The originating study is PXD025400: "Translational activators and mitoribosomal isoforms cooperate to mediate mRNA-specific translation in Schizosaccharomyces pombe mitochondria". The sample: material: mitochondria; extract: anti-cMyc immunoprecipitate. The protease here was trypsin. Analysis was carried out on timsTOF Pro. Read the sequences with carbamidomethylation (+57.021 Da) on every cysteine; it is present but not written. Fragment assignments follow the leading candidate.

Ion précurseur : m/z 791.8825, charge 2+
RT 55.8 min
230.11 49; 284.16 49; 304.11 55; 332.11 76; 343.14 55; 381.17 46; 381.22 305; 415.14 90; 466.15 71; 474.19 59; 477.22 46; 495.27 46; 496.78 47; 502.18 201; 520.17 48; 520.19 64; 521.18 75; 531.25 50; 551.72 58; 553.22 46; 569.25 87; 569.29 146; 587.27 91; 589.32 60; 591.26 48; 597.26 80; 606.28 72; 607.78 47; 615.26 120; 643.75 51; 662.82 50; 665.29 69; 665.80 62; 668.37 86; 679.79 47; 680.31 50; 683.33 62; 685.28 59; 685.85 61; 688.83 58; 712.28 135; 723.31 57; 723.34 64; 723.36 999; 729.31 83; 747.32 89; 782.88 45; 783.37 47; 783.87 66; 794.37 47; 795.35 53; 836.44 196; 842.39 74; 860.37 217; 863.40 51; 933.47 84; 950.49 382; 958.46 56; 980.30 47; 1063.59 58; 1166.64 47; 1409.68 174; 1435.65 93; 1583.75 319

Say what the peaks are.
y3 +PHK 381.22; y4 +N 495.27; y6 +PM 723.36; y7 +L 836.44; y8 +N 950.49; y9 +I 1063.59; b3 +STD 304.11; b5 +DT 520.19; b7 +IN 747.32; y8-NH3 933.47; y12-H2O++ 688.83; b5-H2O 502.18; b6-H2O 615.26; b7-H2O 729.31; b8-H2O 842.39; precursor-H2O++ 782.88; precursor-NH3++ 783.37; PMN internal 343.14; precursor-NH3++ 13C 783.87

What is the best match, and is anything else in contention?
STDDTINLPMNPHK
Conf.: 0.99